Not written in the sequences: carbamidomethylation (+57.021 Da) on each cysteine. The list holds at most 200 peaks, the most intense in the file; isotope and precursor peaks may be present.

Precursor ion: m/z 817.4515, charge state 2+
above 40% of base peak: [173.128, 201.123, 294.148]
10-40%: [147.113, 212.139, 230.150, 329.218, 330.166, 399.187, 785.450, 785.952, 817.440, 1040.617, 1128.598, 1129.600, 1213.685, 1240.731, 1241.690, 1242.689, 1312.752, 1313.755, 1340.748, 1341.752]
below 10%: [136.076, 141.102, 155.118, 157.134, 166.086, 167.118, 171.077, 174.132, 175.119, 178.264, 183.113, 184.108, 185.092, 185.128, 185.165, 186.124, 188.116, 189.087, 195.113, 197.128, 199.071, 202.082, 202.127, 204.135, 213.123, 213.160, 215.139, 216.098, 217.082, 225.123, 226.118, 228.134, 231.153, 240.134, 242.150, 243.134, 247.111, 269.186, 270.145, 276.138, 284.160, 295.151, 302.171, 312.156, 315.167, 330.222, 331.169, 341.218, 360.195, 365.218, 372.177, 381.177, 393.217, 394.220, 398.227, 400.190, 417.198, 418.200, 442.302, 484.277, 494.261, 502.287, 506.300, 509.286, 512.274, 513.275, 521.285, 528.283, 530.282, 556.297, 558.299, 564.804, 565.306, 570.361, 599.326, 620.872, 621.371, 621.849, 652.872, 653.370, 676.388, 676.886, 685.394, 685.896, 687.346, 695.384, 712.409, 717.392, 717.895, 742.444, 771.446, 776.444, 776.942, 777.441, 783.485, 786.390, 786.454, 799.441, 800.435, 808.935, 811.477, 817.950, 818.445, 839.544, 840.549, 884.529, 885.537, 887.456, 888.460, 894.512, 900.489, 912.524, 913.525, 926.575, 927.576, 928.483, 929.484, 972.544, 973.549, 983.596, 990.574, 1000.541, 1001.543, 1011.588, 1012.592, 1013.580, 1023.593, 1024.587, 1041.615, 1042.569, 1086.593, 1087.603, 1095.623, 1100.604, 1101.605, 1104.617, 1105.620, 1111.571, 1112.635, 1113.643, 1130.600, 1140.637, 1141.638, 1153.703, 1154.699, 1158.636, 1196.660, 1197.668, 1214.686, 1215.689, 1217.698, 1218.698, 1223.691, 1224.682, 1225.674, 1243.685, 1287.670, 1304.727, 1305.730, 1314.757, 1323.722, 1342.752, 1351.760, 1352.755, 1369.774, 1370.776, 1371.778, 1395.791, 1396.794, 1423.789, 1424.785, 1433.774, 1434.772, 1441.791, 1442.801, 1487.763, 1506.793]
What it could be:
  SLESINSRLQLVM(+15.99)K - high
Mods: oxidation on M13; Molecular formula: C69H124N20O23S; Calculated mass: 1632.8869 Da; Precursor mass error: +1.0 ppm; Matched intensity: 78%; Backbone bonds with an ion: 11 of 13; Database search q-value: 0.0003; Protein: Large ribosomal subunit protein eL30 (RPL30, P62888); Measured neutral mass: 1632.888 Da; Order not shown by the fragments: S1-L2, S7-R8
Identified fragments:
173.128,a2
201.123,b2
294.148,y2
230.150,y2-CH4SO
1312.752,a12
785.450,precursor-CH4SO^2
1340.748,b12
1241.690,b11
147.113,y1
1128.598,b10
1213.685,a11
330.166,b3
1313.755,a12+i
1040.617,y9-CH4SO
785.952,precursor-CH4SO^2+i
399.187,b4-H2O
1341.752,b12+i
1242.689,b11+i
329.218,y3-CH4SO
1240.731,y11-CH4SO
1129.600,b10+i
276.138,y2-H2O
1214.686,a11+i
417.198,b4
1369.774,y12-CH4SO
393.217,y3
1100.604,a10
887.456,b8
174.132,a2+i
1104.617,y9
1370.776,y12-CH4SO+i
312.156,b3-H2O
1000.541,b9
1041.615,y9-CH4SO+i
1153.703,y10-CH4SO
217.082,int ES
1304.727,y11
1314.757,a12+2i
199.071,int ES-H2O
442.302,y4-CH4SO
786.454,precursor-CH4SO^2+2i
506.300,y4
926.575,y8-CH4SO
1105.620,y9+i
1342.752,b12+2i
1305.730,y11+i
295.151,y2+i
512.274,b5-H2O
620.872,y11-CH4SO^2
242.150,int LQ
1243.685,b11+2i
685.896,y12-CH4SO^2+i
1433.774,y12
185.165,int LV-CO
564.804,b10^2
1217.698,y10
243.134,int LE
247.111,int VM(+15.99)
202.127,b2+i
888.460,b8+i
972.544,a9
1101.605,a10+i
1423.789,b13-CH4SO
1130.600,b10+2i
183.113,b2-H2O
1154.699,y10-CH4SO+i
231.153,y2-CH4SO+i
990.574,y8
621.371,y11-CH4SO^2+i
1371.778,y12-CH4SO+2i
400.190,b4-H2O+i
213.160,int LV
215.139,int LE-CO
717.392,y12^2
1434.772,y12+i
1218.698,y10+i
502.287,a5
685.394,y12-CH4SO^2
1215.689,a11+2i
653.370,y11^2+i
973.549,a9+i
394.220,y3+i
1001.543,b9+i
418.200,b4+i
331.169,b3+i
565.306,b10^2+i
530.282,b5
570.361,y5-CH4SO
302.171,a3
189.087,int ES-CO
330.222,y3-CH4SO+i
1424.785,b13-CH4SO+i
228.134,int IN
927.576,y8-CH4SO+i
652.872,y11^2
1111.571,b10-NH3
839.544,y7-CH4SO
1323.722,b12-NH3
315.167,int SIN
808.935,precursor-NH3^2
202.082,int NS
717.895,y12^2+i
225.123,int LE-H2O
341.218,int QLV
513.275,b5-H2O+i
360.195,int LVM(+15.99)
840.549,y7-CH4SO+i

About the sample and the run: Origin (species): Homo sapiens. Sample conditions: strain: HEK293T expressing RUNX1-Clu-Myc; genotype: overexpression of RUNX1-Clu-Myc; treatment: MG132 then Lanatoside C; dose: MG132 5 µM; time: MG132 1 h, then Lanatoside C 6 h. Proteins were cut into peptides with trypsin. The spectra come from Orbitrap Fusion Lumos, and fragmentation was by HCD.